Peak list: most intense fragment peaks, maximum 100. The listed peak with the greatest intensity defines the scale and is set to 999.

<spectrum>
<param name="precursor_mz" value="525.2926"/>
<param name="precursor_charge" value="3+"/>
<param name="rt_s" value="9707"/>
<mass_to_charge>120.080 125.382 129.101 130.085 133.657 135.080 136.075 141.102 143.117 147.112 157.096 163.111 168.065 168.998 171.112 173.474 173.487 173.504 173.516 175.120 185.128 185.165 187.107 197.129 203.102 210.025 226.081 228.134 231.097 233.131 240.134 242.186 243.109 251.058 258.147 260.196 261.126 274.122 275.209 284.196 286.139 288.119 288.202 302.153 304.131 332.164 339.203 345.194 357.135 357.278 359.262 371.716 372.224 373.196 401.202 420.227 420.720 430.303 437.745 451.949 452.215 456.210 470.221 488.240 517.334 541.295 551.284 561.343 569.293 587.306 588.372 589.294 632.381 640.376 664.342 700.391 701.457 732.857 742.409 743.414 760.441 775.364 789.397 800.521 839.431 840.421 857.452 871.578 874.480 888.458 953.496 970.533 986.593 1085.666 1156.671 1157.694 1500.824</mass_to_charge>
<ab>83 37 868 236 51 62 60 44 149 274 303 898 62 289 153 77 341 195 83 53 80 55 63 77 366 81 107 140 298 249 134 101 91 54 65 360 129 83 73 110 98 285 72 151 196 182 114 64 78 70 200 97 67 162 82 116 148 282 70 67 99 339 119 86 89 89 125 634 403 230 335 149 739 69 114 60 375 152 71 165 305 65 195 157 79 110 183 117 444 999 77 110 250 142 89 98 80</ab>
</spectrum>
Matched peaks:
147.112 y1 +K
260.196 y2 +I
359.262 y3 +V
430.303 y4 +A
561.343 y5 +M
632.381 y6 +A
760.441 y7 +Q
874.480 y8 +N
437.745 y8^2+
231.097 b2 +TE
288.119 b3 +G
401.202 b4 +L
488.240 b5 +S
587.306 b6 +V
700.391 b7 +L
129.101 y1-H2O
130.085 y1-NH3
242.186 y2-H2O
743.414 y7-NH3
857.452 y8-NH3
970.533 y9-NH3
470.221 b5-H2O
569.293 b6-H2O
203.102 a2
240.134 int GLS-H2O
258.147 int GLS
274.122 int AMA
284.196 int AVI
302.153 int MAV
Likeliest peptide: TEGLSVLNQAMAVIK
Probability correct: 0.99
PTMs: none
Calculated monoisotopic mass: 1572.8545 Da
Intensity explained: 42%
Backbone bonds with an ion: 13 of 14
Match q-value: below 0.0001
From protein: Eukaryotic translation initiation factor 2 subunit 1 (Eif2s1, Q6ZWX6)
Residues: 245-259
Organism: Mus musculus
Precursor neutral mass: 1572.856 Da
Order not fixed by the main ion series: T1-E2

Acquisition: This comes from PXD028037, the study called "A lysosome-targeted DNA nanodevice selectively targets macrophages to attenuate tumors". The specimen is from Mus musculus. Protein cleavage by trypsin. The fragmentation method was HCD, and the measurements were made on Orbitrap Fusion Lumos.